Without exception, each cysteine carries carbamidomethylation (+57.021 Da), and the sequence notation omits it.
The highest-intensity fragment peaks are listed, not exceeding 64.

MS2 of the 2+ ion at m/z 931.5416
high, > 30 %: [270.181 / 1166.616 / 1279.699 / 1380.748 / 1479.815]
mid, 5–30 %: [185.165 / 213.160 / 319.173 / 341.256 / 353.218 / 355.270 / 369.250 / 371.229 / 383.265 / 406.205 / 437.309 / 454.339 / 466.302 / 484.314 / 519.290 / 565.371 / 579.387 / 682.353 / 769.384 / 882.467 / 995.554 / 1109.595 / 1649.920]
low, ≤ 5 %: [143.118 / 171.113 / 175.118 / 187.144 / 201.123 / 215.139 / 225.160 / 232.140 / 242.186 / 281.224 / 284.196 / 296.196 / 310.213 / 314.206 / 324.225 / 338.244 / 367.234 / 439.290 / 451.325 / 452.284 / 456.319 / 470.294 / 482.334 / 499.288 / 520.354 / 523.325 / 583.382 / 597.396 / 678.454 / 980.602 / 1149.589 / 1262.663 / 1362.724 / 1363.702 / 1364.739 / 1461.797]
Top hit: LVGLVTLGNLLSYLSSGR
ID confidence: confident, 99%
Calculated mass: 1861.0673 Da
Error: +0.7 ppm
Intensity explained: 87%
Protein match: Cystathionine beta-synthase (BJF96_g3235, A0A444RSI8)
Observed mass: 1861.069 Da
Identified fragments:
  175.12 y1
  232.14 y2
  319.17 y3
  406.21 y4
  519.29 y5
  682.35 y6
  769.38 y7
  882.47 y8
  995.55 y9
  1109.60 y10
  1166.62 y11
  1279.70 y12
  1380.75 y13
  1479.82 y14
  1649.92 y16
  213.16 b2
  270.18 b3
  383.27 b4
  482.33 b5
  583.38 b6
  1149.59 y11-NH3
  1262.66 y12-NH3
  1461.80 y14-H2O
  565.37 b6-H2O
  678.45 b7-H2O
  185.17 a2
  242.19 a3
  355.27 a4
  454.34 a5
  143.12 internal GL-CO
  171.11 internal GL
  187.14 internal TL-CO
  201.12 internal VT
  215.14 internal TL
  296.20 internal LVT-H2O
  314.21 internal LVT
  369.25 internal VGLV
  371.23 internal GLVT

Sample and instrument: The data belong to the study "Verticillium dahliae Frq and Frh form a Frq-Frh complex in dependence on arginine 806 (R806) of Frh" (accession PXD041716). In terms of species, the sample is from Verticillium dahliae JR2. The sample: strain: JR2; material: mycelium; medium: simulated xylem medium; time: 2 days; extract: GFP pull-down eluate. The enzyme used for digestion was trypsin. Tandem mass spectra were obtained on Q Exactive HF. Fragment m/z values are singly charged equivalents where a charge could be assigned, and as recorded otherwise.